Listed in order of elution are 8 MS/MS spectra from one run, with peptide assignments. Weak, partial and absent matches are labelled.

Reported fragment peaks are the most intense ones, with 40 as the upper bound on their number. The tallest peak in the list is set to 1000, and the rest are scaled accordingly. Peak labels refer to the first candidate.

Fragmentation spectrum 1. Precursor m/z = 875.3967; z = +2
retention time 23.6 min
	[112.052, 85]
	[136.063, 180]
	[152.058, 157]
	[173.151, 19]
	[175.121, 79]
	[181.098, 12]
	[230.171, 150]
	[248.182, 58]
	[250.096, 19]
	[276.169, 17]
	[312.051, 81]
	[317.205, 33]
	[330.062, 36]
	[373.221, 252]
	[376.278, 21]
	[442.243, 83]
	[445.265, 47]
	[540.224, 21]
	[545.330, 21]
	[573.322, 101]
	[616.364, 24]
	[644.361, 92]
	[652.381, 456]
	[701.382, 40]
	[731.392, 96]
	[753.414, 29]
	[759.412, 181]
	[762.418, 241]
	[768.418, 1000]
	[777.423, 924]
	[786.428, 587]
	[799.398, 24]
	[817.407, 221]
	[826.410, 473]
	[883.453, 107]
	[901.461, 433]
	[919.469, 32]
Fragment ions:
y1 175.121
cleaved tag 230.171
y2 276.169
b1 317.205
y3 373.221
y4-H3PO4 442.243
b3 445.265
y4 540.224
a4 545.330
b4 573.322
a5 616.364
b5 644.361
y6-H3PO4 652.381
b6 731.392
b8-H3PO4 901.461
Candidate: [TMT6plex]-SGAQASST[Phospho]PLS[Phospho]PTR via the M+1 peak [0.70] / [TMT6plex]-SGAQASS[Phospho]TPLS[Phospho]PTR via the M+1 peak [0.25]
The peaks do not settle the modification site.
Organism: Homo sapiens

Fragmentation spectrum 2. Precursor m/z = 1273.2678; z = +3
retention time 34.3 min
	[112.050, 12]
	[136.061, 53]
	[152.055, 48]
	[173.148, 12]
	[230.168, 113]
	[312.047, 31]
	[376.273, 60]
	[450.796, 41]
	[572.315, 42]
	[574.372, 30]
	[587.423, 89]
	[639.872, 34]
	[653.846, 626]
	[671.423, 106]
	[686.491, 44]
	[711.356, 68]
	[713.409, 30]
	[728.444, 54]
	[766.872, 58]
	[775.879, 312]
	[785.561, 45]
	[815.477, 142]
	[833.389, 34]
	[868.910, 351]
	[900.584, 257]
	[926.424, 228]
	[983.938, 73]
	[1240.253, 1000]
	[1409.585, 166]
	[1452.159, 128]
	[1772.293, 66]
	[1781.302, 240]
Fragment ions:
cleaved tag 230.168
y1 376.273
b4++ 450.796
y9++ 572.315
y3 574.372
b1 587.423
b7++ 639.872
y10++ 653.846
y4 671.423
b2 686.491
y11++ 711.356
b8++ 713.409
y5 728.444
y12-H2O++ 766.872
y12++ 775.879
b3 785.561
y6 815.477
y13++ 833.389
y14++ 868.910
b4 900.584
y15++ 926.424
y16++ 983.938
b21-H3PO4++ 1452.159
Candidate: [TMT6plex]-K[TMT6plex]VVDYSQFQES[Phospho]DDADEDYGRDSGPPTK[TMT6plex] via the M+2 peak [0.95]
Explained intensity: 65%
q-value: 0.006
Organism: Homo sapiens
Order taken from the database: Y5-Q7, Q9-S11, G19-D21, P25-T26

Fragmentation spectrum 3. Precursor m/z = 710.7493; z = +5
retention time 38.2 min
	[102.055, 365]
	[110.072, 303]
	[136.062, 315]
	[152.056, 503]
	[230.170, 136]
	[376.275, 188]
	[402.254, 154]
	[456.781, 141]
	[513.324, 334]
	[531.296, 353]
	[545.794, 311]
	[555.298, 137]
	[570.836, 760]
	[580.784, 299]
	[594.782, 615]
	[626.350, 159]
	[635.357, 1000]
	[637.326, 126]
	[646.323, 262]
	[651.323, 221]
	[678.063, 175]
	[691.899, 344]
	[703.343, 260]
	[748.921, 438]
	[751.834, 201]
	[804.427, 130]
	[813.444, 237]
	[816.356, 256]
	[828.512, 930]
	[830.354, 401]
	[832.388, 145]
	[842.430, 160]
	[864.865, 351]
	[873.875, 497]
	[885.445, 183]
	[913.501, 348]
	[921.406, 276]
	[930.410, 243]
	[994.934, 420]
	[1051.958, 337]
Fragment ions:
immonium E 102.055
immonium H 110.072
cleaved tag 230.170
b2 402.254
y6++ 456.781
y7++ 513.324
b3 531.296
y5 555.298
y8++ 570.836
y9-H2O++ 626.350
y9++ 635.357
b4 646.323
y10++ 691.899
b5 703.343
y11++ 748.921
y12++ 813.444
b6 832.388
y14++ 913.501
Candidate: [TMT6plex]-ATEDGEEDEEM[Oxidation]IESIENLEDLK[TMT6plex]GHSVR via the M+1 peak [0.99]
Explained intensity: 45%
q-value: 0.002
Organism: Homo sapiens
Order taken from the database: A1-T2, E7-E13, S14-I15, G23-R27

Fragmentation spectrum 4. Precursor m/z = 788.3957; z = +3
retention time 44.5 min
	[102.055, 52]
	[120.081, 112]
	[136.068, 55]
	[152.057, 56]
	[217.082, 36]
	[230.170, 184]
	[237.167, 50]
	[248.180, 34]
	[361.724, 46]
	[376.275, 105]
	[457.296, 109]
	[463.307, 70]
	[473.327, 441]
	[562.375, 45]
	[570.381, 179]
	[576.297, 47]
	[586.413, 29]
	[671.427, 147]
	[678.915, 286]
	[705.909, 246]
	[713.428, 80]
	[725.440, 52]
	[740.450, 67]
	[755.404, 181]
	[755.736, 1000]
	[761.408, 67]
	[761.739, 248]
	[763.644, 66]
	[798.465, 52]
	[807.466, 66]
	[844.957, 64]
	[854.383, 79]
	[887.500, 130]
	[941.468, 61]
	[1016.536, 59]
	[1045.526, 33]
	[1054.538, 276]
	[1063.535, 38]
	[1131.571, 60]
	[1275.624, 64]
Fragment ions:
cleaved tag 230.170
y1 376.275
y2 463.307
y3 562.375
b3-H3PO4 576.297
y10++ 705.909
y4 725.440
precursor-H3PO4+++ 755.404
precursor-H3PO4+++ isotope 755.736
y12++ 844.957
b5-H3PO4 854.383
Candidate: [TMT6plex]-YNS[Phospho]YDISRDTLYVSK[TMT6plex] via the M+1 peak [0.90]
Explained intensity: 41%
Organism: Homo sapiens
Order taken from the database: Y1-S3, Y4-D5, I6-L11

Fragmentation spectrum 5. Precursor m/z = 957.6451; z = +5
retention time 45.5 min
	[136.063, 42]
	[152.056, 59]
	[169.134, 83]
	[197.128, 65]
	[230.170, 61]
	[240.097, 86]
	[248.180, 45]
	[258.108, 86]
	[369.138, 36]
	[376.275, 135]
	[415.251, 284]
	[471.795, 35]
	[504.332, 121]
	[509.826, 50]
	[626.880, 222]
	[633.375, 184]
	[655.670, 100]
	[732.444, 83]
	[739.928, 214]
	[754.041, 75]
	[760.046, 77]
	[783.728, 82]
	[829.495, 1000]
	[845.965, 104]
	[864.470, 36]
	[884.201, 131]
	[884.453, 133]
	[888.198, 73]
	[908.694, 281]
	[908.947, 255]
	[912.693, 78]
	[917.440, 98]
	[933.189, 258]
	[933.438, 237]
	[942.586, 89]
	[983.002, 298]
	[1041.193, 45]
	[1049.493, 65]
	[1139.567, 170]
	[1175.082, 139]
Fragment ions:
int(PV-CO) 169.134
int(PV) 197.128
cleaved tag 230.170
int(EQ-H2O) 240.097
int(EQ) 258.108
y1 376.275
y5++ 415.251
y6++ 471.795
y2 504.332
b5++ 509.826
b7++ 626.880
y3 633.375
b13+++ 655.670
y4 732.444
b9++ 739.928
b16+++ 760.046
b17+++ 783.728
y5 829.495
b11++ 845.965
y13-H2O++ 917.440
y6 942.586
b13++ 983.002
b16++ 1139.567
b17++ 1175.082
Candidate: [TMT6plex]-LK[TMT6plex]NGFPHPEPDC[Carbamidomethyl]NPSEAASEES[Phospho]NS[Phospho]EIEQEIPVEQK[TMT6plex] via the M+1 peak [0.25] / [TMT6plex]-LK[TMT6plex]NGFPHPEPDC[Carbamidomethyl]NPSEAAS[Phospho]EESNS[Phospho]EIEQEIPVEQK[TMT6plex] via the M+1 peak [0.20] / [TMT6plex]-LK[TMT6plex]NGFPHPEPDC[Carbamidomethyl]NPSEAAS[Phospho]EES[Phospho]NSEIEQEIPVEQK[TMT6plex] via the M+1 peak [0.20] / [TMT6plex]-LK[TMT6plex]NGFPHPEPDC[Carbamidomethyl]NPSEAAS[Phospho]EES[Phospho]N[Deamidated]SEIEQEIPVEQK[TMT6plex] [0.10]

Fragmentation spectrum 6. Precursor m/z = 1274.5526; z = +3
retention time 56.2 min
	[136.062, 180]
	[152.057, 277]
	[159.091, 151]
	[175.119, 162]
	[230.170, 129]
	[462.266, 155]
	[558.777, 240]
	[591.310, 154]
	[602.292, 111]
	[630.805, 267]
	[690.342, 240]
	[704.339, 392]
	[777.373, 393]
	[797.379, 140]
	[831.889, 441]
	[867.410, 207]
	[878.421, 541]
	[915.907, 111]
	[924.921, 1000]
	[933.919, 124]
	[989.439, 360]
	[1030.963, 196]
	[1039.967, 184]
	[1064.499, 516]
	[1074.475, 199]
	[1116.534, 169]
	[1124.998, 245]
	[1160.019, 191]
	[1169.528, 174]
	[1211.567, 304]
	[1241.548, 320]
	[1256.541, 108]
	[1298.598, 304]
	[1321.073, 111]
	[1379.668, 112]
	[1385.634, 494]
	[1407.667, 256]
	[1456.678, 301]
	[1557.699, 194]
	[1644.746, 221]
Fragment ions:
immonium W 159.091
y1 175.119
cleaved tag 230.170
y4 462.266
b8++ 558.777
y5 591.310
b9++ 602.292
b10++ 630.805
b11++ 704.339
y7 777.373
b12++ 797.379
b13-H3PO4++ 831.889
b14-H3PO4++ 867.410
y8 878.421
b15-H3PO4++ 924.921
b16-H3PO4++ 989.439
y19++ 1030.963
b17-H3PO4++ 1039.967
y9 1064.499
b20-H3PO4++ 1169.528
y10 1211.567
precursor-H3PO4+++ 1241.548
y11 1298.598
a11 1379.668
y12 1385.634
b11 1407.667
y13 1456.678
y15 1644.746
Candidate: [TMT6plex]-AREEASNESGFWS[Phospho]ADETSTASSFWTGEETSVR via the M+1 peak [0.98]
Explained intensity: 79%
Organism: Homo sapiens
Order taken from the database: A1-E8, A14-T17, S18-T19, G26-E27, T29-V31

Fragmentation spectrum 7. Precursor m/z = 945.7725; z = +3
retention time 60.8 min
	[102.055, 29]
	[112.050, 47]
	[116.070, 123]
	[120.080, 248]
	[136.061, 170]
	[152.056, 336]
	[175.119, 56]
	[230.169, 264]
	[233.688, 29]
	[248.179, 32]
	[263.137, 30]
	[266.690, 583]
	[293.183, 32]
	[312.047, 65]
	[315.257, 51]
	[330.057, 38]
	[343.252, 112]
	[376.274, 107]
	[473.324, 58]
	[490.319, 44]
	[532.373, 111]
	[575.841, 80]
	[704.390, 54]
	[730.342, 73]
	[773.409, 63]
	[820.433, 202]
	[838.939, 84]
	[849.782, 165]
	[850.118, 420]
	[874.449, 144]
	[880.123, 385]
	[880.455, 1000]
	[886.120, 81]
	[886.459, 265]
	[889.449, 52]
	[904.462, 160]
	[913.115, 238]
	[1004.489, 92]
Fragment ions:
immonium E 102.055
immonium F 120.080
y1 175.119
cleaved tag 230.169
y2++ 266.690
a1 315.257
b1 343.252
b2 490.319
y2 532.373
y7++ 575.841
y9++ 704.390
b5 820.433
b6-H3PO4 889.449
Candidate: [TMT6plex]-IFSQDS[Phospho]LC[Carbamidomethyl]S[Phospho]QENYIIDK[TMT6plex]R via the M+1 peak [0.60] / [TMT6plex]-IFSQDS[Phospho]LC[Carbamidomethyl]S[Phospho]Q[Deamidated]ENYIIDK[TMT6plex]R [0.10] / [TMT6plex]-IFSQDS[Phospho]LC[Carbamidomethyl]S[Phospho]QEN[Deamidated]YIIDK[TMT6plex]R [0.05] / [TMT6plex]-IFSQDS[Phospho]LC[Carbamidomethyl]SQENY[Phospho]IIDK[TMT6plex]R via the M+1 peak [0.05]

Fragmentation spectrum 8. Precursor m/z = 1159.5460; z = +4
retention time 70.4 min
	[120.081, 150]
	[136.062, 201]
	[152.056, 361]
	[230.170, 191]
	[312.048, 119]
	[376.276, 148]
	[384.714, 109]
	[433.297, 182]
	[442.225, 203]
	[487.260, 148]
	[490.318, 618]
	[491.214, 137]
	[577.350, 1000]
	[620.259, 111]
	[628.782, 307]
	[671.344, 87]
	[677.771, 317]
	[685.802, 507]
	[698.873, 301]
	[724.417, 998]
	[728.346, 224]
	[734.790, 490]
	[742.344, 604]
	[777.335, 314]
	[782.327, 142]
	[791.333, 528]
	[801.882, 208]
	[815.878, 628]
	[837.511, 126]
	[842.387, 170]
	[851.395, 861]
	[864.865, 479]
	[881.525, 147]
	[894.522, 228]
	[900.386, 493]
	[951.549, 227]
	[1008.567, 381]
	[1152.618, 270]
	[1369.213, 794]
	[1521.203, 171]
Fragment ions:
immonium F 120.081
cleaved tag 230.170
y1 376.276
b5-H3PO4++ 384.714
y2 433.297
b6-H3PO4++ 442.225
y3 490.318
b6++ 491.214
y4 577.350
b8++ 620.259
b9-H3PO4++ 628.782
b9++ 677.771
b10-H3PO4++ 685.802
y13++ 698.873
y5 724.417
b10++ 734.790
b11-H3PO4++ 742.344
b11-H2O++ 782.327
b11++ 791.333
b12-H3PO4++ 815.878
b13-H3PO4++ 851.395
b12++ 864.865
int(PPK[TMT6plex]LTD) 881.525
y7 894.522
b13++ 900.386
y8 951.549
y9 1008.567
y11 1152.618
y23-H3PO4++ 1369.213
Candidate: [TMT6plex]-RT[Phospho]PSDDEEDNLFAPPK[TMT6plex]LTDEDFS[Phospho]PFGSGGGLFSGGK[TMT6plex] via the M+1 peak [0.45] / [TMT6plex]-RTPS[Phospho]DDEEDNLFAPPK[TMT6plex]LTDEDFS[Phospho]PFGSGGGLFSGGK[TMT6plex] via the M+1 peak [0.45]
The peaks do not settle the modification site.

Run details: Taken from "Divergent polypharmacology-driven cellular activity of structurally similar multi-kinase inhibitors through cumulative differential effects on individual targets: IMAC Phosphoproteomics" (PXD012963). Sample source (organism): Homo sapiens. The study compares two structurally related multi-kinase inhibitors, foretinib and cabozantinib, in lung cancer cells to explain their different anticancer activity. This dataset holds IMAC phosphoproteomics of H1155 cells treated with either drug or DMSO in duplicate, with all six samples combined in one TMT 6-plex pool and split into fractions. Conditions of this sample: strain: NCI-H1155; material: cells; health: lung cancer cell line; dose: 1 µM; time: 3 h; extract: IMAC phosphopeptide enrichment; tmt channels: DMSO vehicle, foretinib, cabozantinib (duplicates each). The peptides result from digestion with trypsin. Mass spectrometer: Q Exactive.